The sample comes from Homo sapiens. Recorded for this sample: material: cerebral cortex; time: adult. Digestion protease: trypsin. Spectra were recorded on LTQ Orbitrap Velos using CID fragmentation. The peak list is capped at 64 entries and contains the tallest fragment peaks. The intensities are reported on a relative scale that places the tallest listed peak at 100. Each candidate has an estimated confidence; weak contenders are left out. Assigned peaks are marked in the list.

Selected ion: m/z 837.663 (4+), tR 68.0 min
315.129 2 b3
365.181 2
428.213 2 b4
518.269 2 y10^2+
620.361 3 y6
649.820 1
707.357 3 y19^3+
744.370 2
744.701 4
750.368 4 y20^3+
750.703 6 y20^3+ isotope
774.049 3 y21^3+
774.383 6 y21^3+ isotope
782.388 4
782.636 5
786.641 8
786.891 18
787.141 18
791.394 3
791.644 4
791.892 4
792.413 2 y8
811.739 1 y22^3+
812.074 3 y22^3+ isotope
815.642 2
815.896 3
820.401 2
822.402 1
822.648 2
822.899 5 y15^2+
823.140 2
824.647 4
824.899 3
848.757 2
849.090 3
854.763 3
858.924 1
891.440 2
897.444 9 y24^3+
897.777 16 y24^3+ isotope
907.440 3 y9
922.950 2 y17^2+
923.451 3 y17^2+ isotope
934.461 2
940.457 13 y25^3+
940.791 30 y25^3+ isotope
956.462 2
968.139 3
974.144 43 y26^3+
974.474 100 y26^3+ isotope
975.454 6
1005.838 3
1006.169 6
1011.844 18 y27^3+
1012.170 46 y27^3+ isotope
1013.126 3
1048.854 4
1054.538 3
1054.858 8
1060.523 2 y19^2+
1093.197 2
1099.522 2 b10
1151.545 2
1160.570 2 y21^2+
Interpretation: ADQLTEEQIAEFKEAFSLFDKDGDGTITTK 0.99
Modifications: none | Elemental formula: C147H227N35O54 | Calculated monoisotopic mass: 3346.6093 Da | Intensity explained: 69% | Bond coverage: 14 of 29 | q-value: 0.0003 | Species: Homo sapiens | Order taken from the database: A1-Q3, E7-Q8, F12-K13, E14-A15, F16-D20, G23-D24, G25-K30